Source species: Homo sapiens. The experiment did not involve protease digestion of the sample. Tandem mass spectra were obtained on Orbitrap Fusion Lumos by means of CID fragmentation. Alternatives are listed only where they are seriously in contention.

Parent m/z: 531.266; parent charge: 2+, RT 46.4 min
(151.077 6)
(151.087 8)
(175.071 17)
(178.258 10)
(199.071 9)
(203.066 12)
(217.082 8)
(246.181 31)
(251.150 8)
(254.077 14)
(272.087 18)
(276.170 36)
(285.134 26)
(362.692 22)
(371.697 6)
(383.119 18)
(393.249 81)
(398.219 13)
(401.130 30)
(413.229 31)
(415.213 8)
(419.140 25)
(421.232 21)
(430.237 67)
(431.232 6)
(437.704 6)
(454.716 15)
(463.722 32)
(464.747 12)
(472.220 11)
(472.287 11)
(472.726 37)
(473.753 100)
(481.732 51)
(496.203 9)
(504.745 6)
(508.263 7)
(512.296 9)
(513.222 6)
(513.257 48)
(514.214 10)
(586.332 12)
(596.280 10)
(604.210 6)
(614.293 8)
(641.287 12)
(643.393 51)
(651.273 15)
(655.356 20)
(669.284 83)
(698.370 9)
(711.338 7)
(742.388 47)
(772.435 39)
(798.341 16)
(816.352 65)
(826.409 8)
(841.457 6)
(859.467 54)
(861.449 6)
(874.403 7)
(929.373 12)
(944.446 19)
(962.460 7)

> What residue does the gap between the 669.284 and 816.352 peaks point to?
Delta = 147.068; match: phenylalanine (F) (residue mass 147.068).

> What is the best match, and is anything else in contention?
DSSEIHFKV, probability 99%

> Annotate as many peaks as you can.
- 175.07: a2+
- 199.07: int SE-H2O
- 203.07: b2+
- 217.08: int SE
- 246.18: y2+
- 251.15: int IH
- 272.09: b3-H2O+
- 276.17: int FK
- 285.13: int HF
- 393.25: y3+
- 398.22: int IHF
- 401.13: b4-H2O+
- 413.23: int HFK
- 419.14: b4+
- 421.23: y7-H2O++
- 430.24: y7++
- 463.72: b8-H2O++
- 464.75: y8-H2O++
- 472.73: b8++
- 473.75: y8++
- 512.30: y4-H2O+
- 514.21: b5-H2O+
- 641.29: a6+
- 643.39: y5+
- 651.27: b6-H2O+
- 669.28: b6+
- 772.44: y6+
- 798.34: b7-H2O+
- 816.35: b7+
- 841.46: y7-H2O+
- 859.47: y7+
- 944.45: b8+

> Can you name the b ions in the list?
b2, b4, b6, b7 and b8.

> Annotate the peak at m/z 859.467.
For m/z 859.467, the assignment is y7+: the last 7 residues (SEIHFKV), charge 1+.

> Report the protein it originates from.
Small ubiquitin-related modifier 1 (SUMO1, P63165), residues 30 to 38; it is shared, with other genes numbering 1.